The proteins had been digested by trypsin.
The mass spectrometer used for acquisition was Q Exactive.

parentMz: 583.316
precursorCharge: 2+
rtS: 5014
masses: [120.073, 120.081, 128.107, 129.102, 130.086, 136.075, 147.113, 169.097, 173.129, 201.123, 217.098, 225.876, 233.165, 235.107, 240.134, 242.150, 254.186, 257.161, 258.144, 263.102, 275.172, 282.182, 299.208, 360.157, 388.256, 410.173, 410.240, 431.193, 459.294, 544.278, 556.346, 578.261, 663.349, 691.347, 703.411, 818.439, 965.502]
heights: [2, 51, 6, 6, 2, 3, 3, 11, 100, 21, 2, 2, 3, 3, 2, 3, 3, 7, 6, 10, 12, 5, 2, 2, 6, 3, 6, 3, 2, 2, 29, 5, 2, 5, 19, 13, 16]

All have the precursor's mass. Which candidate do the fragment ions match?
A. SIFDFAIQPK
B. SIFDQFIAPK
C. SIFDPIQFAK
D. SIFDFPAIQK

The answer is D, SIFDFPAIQK.

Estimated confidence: 99%
Ion assignments:
147.113 y1 +K
275.172 y2 +Q
388.256 y3 +I
459.294 y4 +A
556.346 y5 +P
703.411 y6 +F
818.439 y7 +D
965.502 y8 +F
201.123 b2 +SI
129.102 y1-H2O
130.086 y1-NH3
257.161 y2-H2O
258.144 y2-NH3
173.129 a2
169.097 int PA
235.107 int FD-CO
242.150 int IQ
263.102 int FD
282.182 int PAI
360.157 int DFP
410.173 int FDF
410.240 int PAIQ
431.193 int DFPA
120.081 imm. F